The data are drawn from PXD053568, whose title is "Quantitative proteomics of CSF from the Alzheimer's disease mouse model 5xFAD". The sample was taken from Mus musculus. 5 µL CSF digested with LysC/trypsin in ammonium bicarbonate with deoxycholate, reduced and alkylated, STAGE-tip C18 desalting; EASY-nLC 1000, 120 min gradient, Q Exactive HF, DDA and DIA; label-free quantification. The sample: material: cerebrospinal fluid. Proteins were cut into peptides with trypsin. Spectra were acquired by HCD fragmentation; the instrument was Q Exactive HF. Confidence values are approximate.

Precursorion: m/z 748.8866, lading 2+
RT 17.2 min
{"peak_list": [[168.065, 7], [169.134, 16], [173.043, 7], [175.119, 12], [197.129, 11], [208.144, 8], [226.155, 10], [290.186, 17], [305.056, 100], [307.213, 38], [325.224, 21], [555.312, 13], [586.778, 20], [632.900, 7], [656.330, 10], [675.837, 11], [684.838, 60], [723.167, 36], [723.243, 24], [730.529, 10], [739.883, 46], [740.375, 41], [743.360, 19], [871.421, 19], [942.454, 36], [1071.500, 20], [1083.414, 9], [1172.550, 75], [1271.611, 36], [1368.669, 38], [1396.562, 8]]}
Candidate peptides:
* KPVTEAQSC(cam)HLAR | 0.99
Mods: carbamidomethylation on C9; Monoisotopic mass: 1495.7565 Da; Error: +1.4 ppm; Explained intensity: 71%; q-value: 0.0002; From protein: Inhibitor of carbonic anhydrase (Inhca, Q9DBD0); Protein positions: 591-603; Order not fixed by the main ion series: C9-A12
Fragment ions:
m/z 175.119: y1 +R
m/z 656.330: y5
m/z 743.360: y6 +S
m/z 871.421: y7 +Q
m/z 942.454: y8 +A
m/z 1071.500: y9 +E
m/z 1172.550: y10 +T
m/z 586.778: y10(2+)
m/z 1271.611: y11 +V
m/z 1368.669: y12 +P
m/z 684.838: y12(2+)
m/z 226.155: b2 +KP
m/z 325.224: b3 +V
m/z 555.312: b5 +TE
m/z 675.837: y12-18(2+)
m/z 208.144: b2-18
m/z 307.213: b3-18
m/z 739.883: p-18(2+)
m/z 740.375: p-17(2+)
m/z 169.134: PV-28 internal
m/z 197.129: PV internal